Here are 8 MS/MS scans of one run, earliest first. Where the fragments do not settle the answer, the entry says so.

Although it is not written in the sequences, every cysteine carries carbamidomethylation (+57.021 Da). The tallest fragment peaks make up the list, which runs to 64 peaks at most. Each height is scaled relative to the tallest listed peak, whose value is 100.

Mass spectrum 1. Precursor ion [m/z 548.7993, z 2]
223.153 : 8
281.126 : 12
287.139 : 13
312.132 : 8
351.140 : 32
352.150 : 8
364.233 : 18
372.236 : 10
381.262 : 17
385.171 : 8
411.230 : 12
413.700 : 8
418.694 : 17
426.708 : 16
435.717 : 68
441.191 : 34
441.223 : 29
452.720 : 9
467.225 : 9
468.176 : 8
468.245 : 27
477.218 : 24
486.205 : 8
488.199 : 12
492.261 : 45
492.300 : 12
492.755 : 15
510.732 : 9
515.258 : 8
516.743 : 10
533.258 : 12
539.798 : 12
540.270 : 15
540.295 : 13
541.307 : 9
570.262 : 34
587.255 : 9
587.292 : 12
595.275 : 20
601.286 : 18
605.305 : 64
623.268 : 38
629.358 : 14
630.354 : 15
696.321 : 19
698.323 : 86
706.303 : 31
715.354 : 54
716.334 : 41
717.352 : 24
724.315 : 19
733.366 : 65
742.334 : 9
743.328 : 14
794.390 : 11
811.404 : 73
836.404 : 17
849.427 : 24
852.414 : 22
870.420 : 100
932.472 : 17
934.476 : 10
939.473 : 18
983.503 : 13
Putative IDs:
1. IIHQHGYTK - 99%
Chemical formula: C50H77N15O13; Calculated monoisotopic mass: 1095.5825 Da
Fragment annotation:
223.153 : 8 [?]
281.126 : 12 [?]
287.139 : 13 [?]
312.132 : 8 [?]
351.140 : 32 [?]
352.150 : 8 [?]
364.233 : 18 [b3]
372.236 : 10 [?]
381.262 : 17 [?]
385.171 : 8 [?]
411.230 : 12 [y3]
413.700 : 8 [?]
418.694 : 17 [?]
426.708 : 16 [y7-H2O 2+]
435.717 : 68 [y7 2+]
441.191 : 34 [?]
441.223 : 29 [?]
452.720 : 9 [?]
467.225 : 9 [b8-NH3 2+]
468.176 : 8 [?]
468.245 : 27 [y4]
477.218 : 24 [?]
486.205 : 8 [?]
488.199 : 12 [?]
492.261 : 45 [y8 2+]
492.300 : 12 [b4]
492.755 : 15 [?]
510.732 : 9 [?]
515.258 : 8 [?]
516.743 : 10 [?]
533.258 : 12 [?]
539.798 : 12 [precursor-H2O 2+]
540.270 : 15 [?]
540.295 : 13 [precursor-NH3 2+]
541.307 : 9 [?]
570.262 : 34 [?]
587.255 : 9 [?]
587.292 : 12 [y5-H2O]
595.275 : 20 [?]
601.286 : 18 [?]
605.305 : 64 [y5]
623.268 : 38 [?]
629.358 : 14 [b5]
630.354 : 15 [?]
696.321 : 19 [?]
698.323 : 86 [?]
706.303 : 31 [?]
715.354 : 54 [y6-H2O]
716.334 : 41 [y6-NH3]
717.352 : 24 [?]
724.315 : 19 [?]
733.366 : 65 [y6]
742.334 : 9 [?]
743.328 : 14 [?]
794.390 : 11 [?]
811.404 : 73 [?]
836.404 : 17 [?]
849.427 : 24 [b7]
852.414 : 22 [y7-H2O]
870.420 : 100 [y7]
932.472 : 17 [b8-H2O]
934.476 : 10 [?]
939.473 : 18 [?]
983.503 : 13 [y8]

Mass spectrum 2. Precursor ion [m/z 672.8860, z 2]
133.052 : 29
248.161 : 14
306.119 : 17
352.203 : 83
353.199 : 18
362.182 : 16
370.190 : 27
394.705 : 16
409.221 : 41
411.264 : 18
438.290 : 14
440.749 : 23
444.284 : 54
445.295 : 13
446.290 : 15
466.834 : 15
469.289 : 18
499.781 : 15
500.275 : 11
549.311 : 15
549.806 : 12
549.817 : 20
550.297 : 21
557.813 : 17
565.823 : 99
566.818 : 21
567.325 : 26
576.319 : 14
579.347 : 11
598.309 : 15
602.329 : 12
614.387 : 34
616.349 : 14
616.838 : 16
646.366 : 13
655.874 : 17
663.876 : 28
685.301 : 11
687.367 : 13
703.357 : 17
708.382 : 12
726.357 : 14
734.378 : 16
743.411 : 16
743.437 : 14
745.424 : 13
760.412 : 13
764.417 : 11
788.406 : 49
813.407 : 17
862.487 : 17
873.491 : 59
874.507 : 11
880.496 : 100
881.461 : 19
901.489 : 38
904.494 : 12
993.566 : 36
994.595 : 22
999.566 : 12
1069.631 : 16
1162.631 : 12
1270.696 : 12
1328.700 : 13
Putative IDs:
1. LTHLHEGLPVTK - 99%
Chemical formula: C61H101N17O17; Calculated monoisotopic mass: 1343.7561 Da
Fragment annotation:
133.052 : 29 [?]
248.161 : 14 [y2]
306.119 : 17 [?]
352.203 : 83 [b3]
353.199 : 18 [?]
362.182 : 16 [?]
370.190 : 27 [?]
394.705 : 16 [b7 2+]
409.221 : 41 [?]
411.264 : 18 [LPVT internal]
438.290 : 14 [?]
440.749 : 23 [y8 2+]
444.284 : 54 [y4]
445.295 : 13 [?]
446.290 : 15 [?]
466.834 : 15 [?]
469.289 : 18 [?]
499.781 : 15 [b9 2+]
500.275 : 11 [?]
549.311 : 15 [b10 2+]
549.806 : 12 [?]
549.817 : 20 [b10 2+ iso1]
550.297 : 21 [?]
557.813 : 17 [?]
565.823 : 99 [y10 2+]
566.818 : 21 [?]
567.325 : 26 [?]
576.319 : 14 [?]
579.347 : 11 [?]
598.309 : 15 [?]
602.329 : 12 [b5]
614.387 : 34 [y6]
616.349 : 14 [y11 2+]
616.838 : 16 [?]
646.366 : 13 [?]
655.874 : 17 [?]
663.876 : 28 [precursor-H2O 2+]
685.301 : 11 [?]
687.367 : 13 [?]
703.357 : 17 [?]
708.382 : 12 [?]
726.357 : 14 [?]
734.378 : 16 [?]
743.411 : 16 [?]
743.437 : 14 [y7]
745.424 : 13 [?]
760.412 : 13 [a7]
764.417 : 11 [?]
788.406 : 49 [b7]
813.407 : 17 [?]
862.487 : 17 [y8-H2O]
873.491 : 59 [a8]
874.507 : 11 [?]
880.496 : 100 [y8]
881.461 : 19 [?]
901.489 : 38 [b8]
904.494 : 12 [?]
993.566 : 36 [y9]
994.595 : 22 [?]
999.566 : 12 [?]
1069.631 : 16 [?]
1162.631 : 12 [?]
1270.696 : 12 [?]
1328.700 : 13 [?]

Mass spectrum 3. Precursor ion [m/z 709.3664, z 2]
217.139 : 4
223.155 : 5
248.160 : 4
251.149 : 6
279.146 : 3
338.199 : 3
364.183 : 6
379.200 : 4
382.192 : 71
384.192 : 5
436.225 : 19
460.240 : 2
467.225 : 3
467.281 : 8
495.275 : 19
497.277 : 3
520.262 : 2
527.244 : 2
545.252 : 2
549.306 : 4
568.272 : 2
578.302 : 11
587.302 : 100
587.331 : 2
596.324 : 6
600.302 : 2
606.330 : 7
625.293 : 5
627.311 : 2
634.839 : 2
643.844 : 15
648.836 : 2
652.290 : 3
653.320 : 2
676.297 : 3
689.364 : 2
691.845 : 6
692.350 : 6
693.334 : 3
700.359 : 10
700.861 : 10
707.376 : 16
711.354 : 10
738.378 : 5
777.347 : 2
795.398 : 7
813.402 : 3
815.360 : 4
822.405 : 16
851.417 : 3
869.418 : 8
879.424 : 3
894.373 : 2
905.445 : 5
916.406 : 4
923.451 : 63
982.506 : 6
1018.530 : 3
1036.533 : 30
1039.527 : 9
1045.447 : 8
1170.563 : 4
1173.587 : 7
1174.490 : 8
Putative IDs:
1. MIHITDTGIGMTK - 50%
2. MLHITDTGIGMTK - 50%
The sequence fits with Ile and with Leu.
Fragment annotation under the best match:
217.139 : 4 [a2]
223.155 : 5 [IH-CO internal]
248.160 : 4 [y2]
251.149 : 6 [IH internal]
279.146 : 3 [?]
338.199 : 3 [?]
364.183 : 6 [b3-H2O]
379.200 : 4 [y3]
382.192 : 71 [b3]
384.192 : 5 [?]
436.225 : 19 [y4]
460.240 : 2 [?]
467.225 : 3 [HITD internal]
467.281 : 8 [a4]
495.275 : 19 [b4]
497.277 : 3 [?]
520.262 : 2 [b10 2+]
527.244 : 2 [?]
545.252 : 2 [?]
549.306 : 4 [y5]
568.272 : 2 [?]
578.302 : 11 [?]
587.302 : 100 [y11 2+]
587.331 : 2 [?]
596.324 : 6 [b5]
600.302 : 2 [?]
606.330 : 7 [y6]
625.293 : 5 [?]
627.311 : 2 [b12-H2O 2+]
634.839 : 2 [y12-H2O 2+]
643.844 : 15 [y12 2+]
648.836 : 2 [?]
652.290 : 3 [?]
653.320 : 2 [?]
676.297 : 3 [?]
689.364 : 2 [y7-H2O]
691.845 : 6 [?]
692.350 : 6 [?]
693.334 : 3 [b6-H2O]
700.359 : 10 [precursor-H2O 2+]
700.861 : 10 [precursor-H2O 2+ iso1]
707.376 : 16 [y7]
711.354 : 10 [b6]
738.378 : 5 [?]
777.347 : 2 [?]
795.398 : 7 [?]
813.402 : 3 [?]
815.360 : 4 [?]
822.405 : 16 [y8]
851.417 : 3 [b8-H2O]
869.418 : 8 [b8]
879.424 : 3 [?]
894.373 : 2 [?]
905.445 : 5 [y9-H2O]
916.406 : 4 [?]
923.451 : 63 [y9]
982.506 : 6 [b9]
1018.530 : 3 [y10-H2O]
1036.533 : 30 [y10]
1039.527 : 9 [b10]
1045.447 : 8 [?]
1170.563 : 4 [b11]
1173.587 : 7 [y11]
1174.490 : 8 [?]

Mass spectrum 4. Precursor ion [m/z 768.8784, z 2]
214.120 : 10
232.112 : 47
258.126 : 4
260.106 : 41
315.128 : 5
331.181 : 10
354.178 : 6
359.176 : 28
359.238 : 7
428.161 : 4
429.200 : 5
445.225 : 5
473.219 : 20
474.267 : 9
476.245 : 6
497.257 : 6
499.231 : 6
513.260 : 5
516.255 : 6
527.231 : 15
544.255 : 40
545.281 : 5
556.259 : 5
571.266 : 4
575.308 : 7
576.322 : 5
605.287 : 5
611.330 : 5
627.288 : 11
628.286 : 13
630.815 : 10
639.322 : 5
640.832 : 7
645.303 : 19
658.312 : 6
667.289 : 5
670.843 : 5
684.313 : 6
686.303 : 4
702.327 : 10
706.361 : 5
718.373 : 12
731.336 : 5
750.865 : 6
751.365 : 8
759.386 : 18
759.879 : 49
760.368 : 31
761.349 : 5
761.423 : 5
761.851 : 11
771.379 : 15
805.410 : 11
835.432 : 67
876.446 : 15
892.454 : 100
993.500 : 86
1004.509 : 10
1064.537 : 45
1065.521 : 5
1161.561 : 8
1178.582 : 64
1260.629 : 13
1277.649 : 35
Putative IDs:
1. CVVNATGPYTDAIR - 99%
Chemical formula: C65H105N19O22S; Calculated monoisotopic mass: 1535.7402 Da
Fragment annotation:
214.120 : 10 [VN internal]
232.112 : 47 [a2]
258.126 : 4 [?]
260.106 : 41 [b2]
315.128 : 5 [?]
331.181 : 10 [a3]
354.178 : 6 [?]
359.176 : 28 [b3]
359.238 : 7 [y3]
428.161 : 4 [?]
429.200 : 5 [?]
445.225 : 5 [a4]
473.219 : 20 [b4]
474.267 : 9 [y4]
476.245 : 6 [?]
497.257 : 6 [y9 2+]
499.231 : 6 [?]
513.260 : 5 [?]
516.255 : 6 [?]
527.231 : 15 [b5-NH3]
544.255 : 40 [b5]
545.281 : 5 [?]
556.259 : 5 [?]
571.266 : 4 [?]
575.308 : 7 [?]
576.322 : 5 [?]
605.287 : 5 [?]
611.330 : 5 [?]
627.288 : 11 [b6-H2O]
628.286 : 13 [?]
630.815 : 10 [y12-NH3 2+]
639.322 : 5 [y12 2+]
640.832 : 7 [?]
645.303 : 19 [b6]
658.312 : 6 [?]
667.289 : 5 [?]
670.843 : 5 [?]
684.313 : 6 [b7-H2O]
686.303 : 4 [?]
702.327 : 10 [b7]
706.361 : 5 [?]
718.373 : 12 [?]
731.336 : 5 [?]
750.865 : 6 [?]
751.365 : 8 [?]
759.386 : 18 [?]
759.879 : 49 [precursor-H2O 2+]
760.368 : 31 [precursor-NH3 2+]
761.349 : 5 [?]
761.423 : 5 [?]
761.851 : 11 [?]
771.379 : 15 [?]
805.410 : 11 [?]
835.432 : 67 [y7]
876.446 : 15 [?]
892.454 : 100 [y8]
993.500 : 86 [y9]
1004.509 : 10 [?]
1064.537 : 45 [y10]
1065.521 : 5 [?]
1161.561 : 8 [y11-NH3]
1178.582 : 64 [y11]
1260.629 : 13 [y12-NH3]
1277.649 : 35 [y12]
Probably co-isolated: ALESMQASLEAETR (2+), giving y4 476.245, y5 605.287, y6 718.373, b7 731.336, y7 805.410, y8 876.446

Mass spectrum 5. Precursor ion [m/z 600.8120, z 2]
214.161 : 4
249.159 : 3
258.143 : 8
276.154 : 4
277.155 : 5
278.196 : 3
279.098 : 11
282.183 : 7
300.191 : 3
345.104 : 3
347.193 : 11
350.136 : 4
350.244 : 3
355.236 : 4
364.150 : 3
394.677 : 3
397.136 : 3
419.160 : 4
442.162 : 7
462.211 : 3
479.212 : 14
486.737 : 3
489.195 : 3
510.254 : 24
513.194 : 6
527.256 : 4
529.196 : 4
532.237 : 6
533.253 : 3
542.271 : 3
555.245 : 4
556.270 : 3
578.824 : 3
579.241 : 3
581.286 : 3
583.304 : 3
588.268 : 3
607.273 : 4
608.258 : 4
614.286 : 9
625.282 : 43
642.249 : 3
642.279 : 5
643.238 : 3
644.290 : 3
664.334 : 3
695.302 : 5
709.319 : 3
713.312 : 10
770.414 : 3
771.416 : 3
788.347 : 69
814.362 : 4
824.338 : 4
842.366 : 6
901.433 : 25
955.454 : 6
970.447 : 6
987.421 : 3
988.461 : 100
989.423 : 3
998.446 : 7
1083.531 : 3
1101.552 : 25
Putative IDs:
1. VLSLYDYAEK - 99%
Chemical formula: C56H85N11O18; Calculated monoisotopic mass: 1199.6074 Da
Fragment annotation:
214.161 : 4 [?]
249.159 : 3 [LY-CO internal]
258.143 : 8 [y2-H2O]
276.154 : 4 [y2]
277.155 : 5 [LY internal]
278.196 : 3 [?]
279.098 : 11 [YD internal]
282.183 : 7 [b3-H2O]
300.191 : 3 [b3]
345.104 : 3 [?]
347.193 : 11 [y3]
350.136 : 4 [DYA internal]
350.244 : 3 [?]
355.236 : 4 [?]
364.150 : 3 [YAE internal]
394.677 : 3 [y6 2+]
397.136 : 3 [?]
419.160 : 4 [?]
442.162 : 7 [YDY internal]
462.211 : 3 [?]
479.212 : 14 [SLYD internal]
486.737 : 3 [?]
489.195 : 3 [?]
510.254 : 24 [y4]
513.194 : 6 [YDYA internal]
527.256 : 4 [?]
529.196 : 4 [?]
532.237 : 6 [?]
533.253 : 3 [?]
542.271 : 3 [y9-H2O 2+]
555.245 : 4 [LYDY internal]
556.270 : 3 [?]
578.824 : 3 [?]
579.241 : 3 [?]
581.286 : 3 [?]
583.304 : 3 [?]
588.268 : 3 [?]
607.273 : 4 [y5-H2O]
608.258 : 4 [y5-NH3]
614.286 : 9 [?]
625.282 : 43 [y5]
642.249 : 3 [?]
642.279 : 5 [?]
643.238 : 3 [?]
644.290 : 3 [?]
664.334 : 3 [?]
695.302 : 5 [?]
709.319 : 3 [?]
713.312 : 10 [?]
770.414 : 3 [?]
771.416 : 3 [?]
788.347 : 69 [y6]
814.362 : 4 [?]
824.338 : 4 [?]
842.366 : 6 [?]
901.433 : 25 [y7]
955.454 : 6 [?]
970.447 : 6 [y8-H2O]
987.421 : 3 [?]
988.461 : 100 [y8]
989.423 : 3 [?]
998.446 : 7 [?]
1083.531 : 3 [y9-H2O]
1101.552 : 25 [y9]

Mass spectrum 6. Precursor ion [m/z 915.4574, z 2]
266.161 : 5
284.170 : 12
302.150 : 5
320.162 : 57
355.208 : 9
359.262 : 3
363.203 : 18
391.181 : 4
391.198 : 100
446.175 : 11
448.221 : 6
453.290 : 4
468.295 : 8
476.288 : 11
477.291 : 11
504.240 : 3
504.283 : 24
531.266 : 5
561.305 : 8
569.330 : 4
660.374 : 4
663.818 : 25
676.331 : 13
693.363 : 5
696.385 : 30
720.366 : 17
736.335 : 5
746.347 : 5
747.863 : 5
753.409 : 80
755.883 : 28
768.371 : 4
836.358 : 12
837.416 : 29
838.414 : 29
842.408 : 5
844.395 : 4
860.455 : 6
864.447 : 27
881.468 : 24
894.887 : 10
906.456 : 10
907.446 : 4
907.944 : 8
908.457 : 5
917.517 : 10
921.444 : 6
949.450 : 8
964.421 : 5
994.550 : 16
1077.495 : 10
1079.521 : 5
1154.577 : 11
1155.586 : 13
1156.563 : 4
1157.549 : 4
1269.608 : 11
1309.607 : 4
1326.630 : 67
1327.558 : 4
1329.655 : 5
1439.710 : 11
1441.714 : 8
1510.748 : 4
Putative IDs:
1. GVYAIGDCIQGPMLAHK - 99%
Chemical formula: C80H128N22O23S2; Calculated monoisotopic mass: 1828.8964 Da
Fragment annotation:
266.161 : 5 [y2-H2O]
284.170 : 12 [y2]
302.150 : 5 [b3-H2O]
320.162 : 57 [b3]
355.208 : 9 [y3]
359.262 : 3 [?]
363.203 : 18 [a4]
391.181 : 4 [?]
391.198 : 100 [b4]
446.175 : 11 [?]
448.221 : 6 [?]
453.290 : 4 [?]
468.295 : 8 [y4]
476.288 : 11 [a5]
477.291 : 11 [?]
504.240 : 3 [?]
504.283 : 24 [b5]
531.266 : 5 [?]
561.305 : 8 [b6]
569.330 : 4 [?]
660.374 : 4 [?]
663.818 : 25 [y12 2+]
676.331 : 13 [b7]
693.363 : 5 [?]
696.385 : 30 [y6]
720.366 : 17 [y13 2+]
736.335 : 5 [?]
746.347 : 5 [?]
747.863 : 5 [?]
753.409 : 80 [y7]
755.883 : 28 [y14 2+]
768.371 : 4 [?]
836.358 : 12 [b8]
837.416 : 29 [y15 2+]
838.414 : 29 [?]
842.408 : 5 [b16 2+]
844.395 : 4 [?]
860.455 : 6 [?]
864.447 : 27 [y8-NH3]
881.468 : 24 [y8]
894.887 : 10 [?]
906.456 : 10 [precursor-H2O 2+]
907.446 : 4 [?]
907.944 : 8 [?]
908.457 : 5 [?]
917.517 : 10 [?]
921.444 : 6 [a9]
949.450 : 8 [b9]
964.421 : 5 [?]
994.550 : 16 [y9]
1077.495 : 10 [b10]
1079.521 : 5 [?]
1154.577 : 11 [y10]
1155.586 : 13 [y10 iso1]
1156.563 : 4 [?]
1157.549 : 4 [?]
1269.608 : 11 [y11]
1309.607 : 4 [y12-NH3]
1326.630 : 67 [y12]
1327.558 : 4 [?]
1329.655 : 5 [?]
1439.710 : 11 [y13]
1441.714 : 8 [?]
1510.748 : 4 [y14]

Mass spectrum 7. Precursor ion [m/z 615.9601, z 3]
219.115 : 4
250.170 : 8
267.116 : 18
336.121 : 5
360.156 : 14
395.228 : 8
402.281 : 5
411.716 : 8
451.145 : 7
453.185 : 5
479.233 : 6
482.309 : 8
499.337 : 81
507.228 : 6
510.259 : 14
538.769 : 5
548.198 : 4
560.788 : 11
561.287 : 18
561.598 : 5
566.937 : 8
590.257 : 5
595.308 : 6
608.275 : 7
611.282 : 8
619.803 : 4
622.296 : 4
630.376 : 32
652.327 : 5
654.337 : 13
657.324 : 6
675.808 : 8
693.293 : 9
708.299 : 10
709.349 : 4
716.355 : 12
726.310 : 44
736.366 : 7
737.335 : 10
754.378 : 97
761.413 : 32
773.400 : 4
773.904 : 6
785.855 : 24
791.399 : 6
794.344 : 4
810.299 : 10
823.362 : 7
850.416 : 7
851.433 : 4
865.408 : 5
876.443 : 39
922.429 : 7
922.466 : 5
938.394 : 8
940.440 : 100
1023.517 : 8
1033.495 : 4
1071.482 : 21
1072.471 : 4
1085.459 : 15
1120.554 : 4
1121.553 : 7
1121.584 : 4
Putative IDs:
1. FKGYDDPFDMMPVKR - 99%
Chemical formula: C84H124N20O23S2; Calculated monoisotopic mass: 1844.8590 Da
Fragment annotation:
219.115 : 4 [?]
250.170 : 8 [y4 2+]
267.116 : 18 [?]
336.121 : 5 [GYD internal]
360.156 : 14 [DPF internal]
395.228 : 8 [?]
402.281 : 5 [y3]
411.716 : 8 [?]
451.145 : 7 [GYDD internal]
453.185 : 5 [?]
479.233 : 6 [b4-NH3]
482.309 : 8 [y4-NH3]
499.337 : 81 [y4]
507.228 : 6 [?]
510.259 : 14 [?]
538.769 : 5 [?]
548.198 : 4 [?]
560.788 : 11 [y9 2+]
561.287 : 18 [?]
561.598 : 5 [?]
566.937 : 8 [y14 3+]
590.257 : 5 [?]
595.308 : 6 [?]
608.275 : 7 [?]
611.282 : 8 [b5]
619.803 : 4 [?]
622.296 : 4 [?]
630.376 : 32 [y5]
652.327 : 5 [?]
654.337 : 13 [?]
657.324 : 6 [?]
675.808 : 8 [y11 2+]
693.293 : 9 [?]
708.299 : 10 [b6-H2O]
709.349 : 4 [?]
716.355 : 12 [?]
726.310 : 44 [b6]
736.366 : 7 [?]
737.335 : 10 [?]
754.378 : 97 [?]
761.413 : 32 [y6]
773.400 : 4 [?]
773.904 : 6 [?]
785.855 : 24 [y13 2+]
791.399 : 6 [?]
794.344 : 4 [?]
810.299 : 10 [?]
823.362 : 7 [b7]
850.416 : 7 [?]
851.433 : 4 [?]
865.408 : 5 [?]
876.443 : 39 [y7]
922.429 : 7 [?]
922.466 : 5 [?]
938.394 : 8 [?]
940.440 : 100 [?]
1023.517 : 8 [y8]
1033.495 : 4 [?]
1071.482 : 21 [?]
1072.471 : 4 [?]
1085.459 : 15 [b9]
1120.554 : 4 [y9]
1121.553 : 7 [?]
1121.584 : 4 [?]

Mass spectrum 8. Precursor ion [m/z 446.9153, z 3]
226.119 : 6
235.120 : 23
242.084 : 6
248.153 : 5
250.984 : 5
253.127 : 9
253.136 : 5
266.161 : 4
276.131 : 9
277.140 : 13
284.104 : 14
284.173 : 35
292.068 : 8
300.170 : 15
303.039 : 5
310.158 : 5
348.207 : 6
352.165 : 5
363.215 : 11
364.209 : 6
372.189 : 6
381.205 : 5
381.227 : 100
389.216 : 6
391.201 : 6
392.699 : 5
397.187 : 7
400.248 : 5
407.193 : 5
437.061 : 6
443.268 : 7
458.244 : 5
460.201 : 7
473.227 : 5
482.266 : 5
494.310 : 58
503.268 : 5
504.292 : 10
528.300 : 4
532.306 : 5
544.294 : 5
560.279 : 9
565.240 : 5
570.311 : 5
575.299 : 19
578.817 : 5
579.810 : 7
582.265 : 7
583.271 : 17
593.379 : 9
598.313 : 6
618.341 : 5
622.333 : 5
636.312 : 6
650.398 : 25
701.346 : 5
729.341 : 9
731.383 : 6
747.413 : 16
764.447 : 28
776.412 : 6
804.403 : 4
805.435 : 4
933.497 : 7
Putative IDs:
1. FQLWNGVLPHK - 99%
Chemical formula: C65H95N17O14; Calculated monoisotopic mass: 1337.7244 Da
Fragment annotation:
226.119 : 6 [?]
235.120 : 23 [PH internal]
242.084 : 6 [?]
248.153 : 5 [?]
250.984 : 5 [?]
253.127 : 9 [?]
253.136 : 5 [?]
266.161 : 4 [y2-H2O]
276.131 : 9 [b2]
277.140 : 13 [?]
284.104 : 14 [?]
284.173 : 35 [y2]
292.068 : 8 [?]
300.170 : 15 [LW internal]
303.039 : 5 [?]
310.158 : 5 [?]
348.207 : 6 [LPH internal]
352.165 : 5 [?]
363.215 : 11 [y3-H2O]
364.209 : 6 [?]
372.189 : 6 [b3-NH3]
381.205 : 5 [?]
381.227 : 100 [y3]
389.216 : 6 [b3]
391.201 : 6 [?]
392.699 : 5 [?]
397.187 : 7 [?]
400.248 : 5 [?]
407.193 : 5 [?]
437.061 : 6 [?]
443.268 : 7 [?]
458.244 : 5 [?]
460.201 : 7 [?]
473.227 : 5 [?]
482.266 : 5 [?]
494.310 : 58 [y4]
503.268 : 5 [?]
504.292 : 10 [?]
528.300 : 4 [?]
532.306 : 5 [y9 2+]
544.294 : 5 [?]
560.279 : 9 [?]
565.240 : 5 [?]
570.311 : 5 [?]
575.299 : 19 [b4]
578.817 : 5 [?]
579.810 : 7 [?]
582.265 : 7 [?]
583.271 : 17 [?]
593.379 : 9 [y5]
598.313 : 6 [?]
618.341 : 5 [?]
622.333 : 5 [?]
636.312 : 6 [?]
650.398 : 25 [y6]
701.346 : 5 [?]
729.341 : 9 [b6-NH3]
731.383 : 6 [?]
747.413 : 16 [y7-NH3]
764.447 : 28 [y7]
776.412 : 6 [?]
804.403 : 4 [?]
805.435 : 4 [?]
933.497 : 7 [y8-NH3]

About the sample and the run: The sample was taken from Adineta vaga. The digesting enzyme was trypsin. Spectra from timsTOF Pro.